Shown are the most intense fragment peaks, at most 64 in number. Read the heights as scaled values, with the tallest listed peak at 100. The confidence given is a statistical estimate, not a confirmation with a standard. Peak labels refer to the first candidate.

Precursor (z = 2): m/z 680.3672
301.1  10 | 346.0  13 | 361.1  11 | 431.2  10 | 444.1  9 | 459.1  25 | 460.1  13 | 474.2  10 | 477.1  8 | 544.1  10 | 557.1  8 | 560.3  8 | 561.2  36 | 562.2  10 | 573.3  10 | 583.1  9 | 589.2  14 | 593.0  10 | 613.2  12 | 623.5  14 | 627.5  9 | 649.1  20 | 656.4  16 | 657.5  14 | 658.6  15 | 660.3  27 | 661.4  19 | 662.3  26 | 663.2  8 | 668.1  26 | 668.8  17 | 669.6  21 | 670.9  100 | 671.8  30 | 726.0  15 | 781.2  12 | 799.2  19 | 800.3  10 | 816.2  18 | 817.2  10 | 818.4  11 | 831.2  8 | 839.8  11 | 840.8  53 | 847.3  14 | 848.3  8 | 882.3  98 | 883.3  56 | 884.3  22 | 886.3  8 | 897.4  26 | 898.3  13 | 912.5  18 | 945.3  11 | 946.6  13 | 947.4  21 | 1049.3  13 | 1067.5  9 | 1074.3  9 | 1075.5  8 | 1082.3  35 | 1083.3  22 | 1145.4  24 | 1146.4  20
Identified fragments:
361.1 → y2
474.2 → y3
561.2 → y4
660.3 → y5
816.2 → y7
945.3 → y8
1074.3 → y9
1145.4 → y10
573.3 → y10²⁺
544.1 → b5
799.2 → b8
886.3 → b9
583.1 → b6-H2O
670.9 → precursor-H2O²⁺
562.2 → y4+i
800.3 → b8+i
817.2 → y7+i
1075.5 → y9+i
1146.4 → y10+i
Peptide candidates: {"TIAEEGVVSLWR": "secure"}
Precursor error: +0.3 ppm
Bond coverage: 8 of 11
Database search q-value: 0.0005
Measured neutral mass: 1358.720 Da
Order not fixed by the main ion series: T1-I2, G6-V7, W11-R12

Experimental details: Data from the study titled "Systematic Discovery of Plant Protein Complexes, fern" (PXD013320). The sample was taken from Ceratopteris richardii. The sample: run type: fraction series; material: frond extract; extract: native extract, size exclusion chromatography. Proteolytic enzyme: trypsin. Data acquired on Orbitrap Fusion. Expect fragment mass errors of up to 0.5 m/z.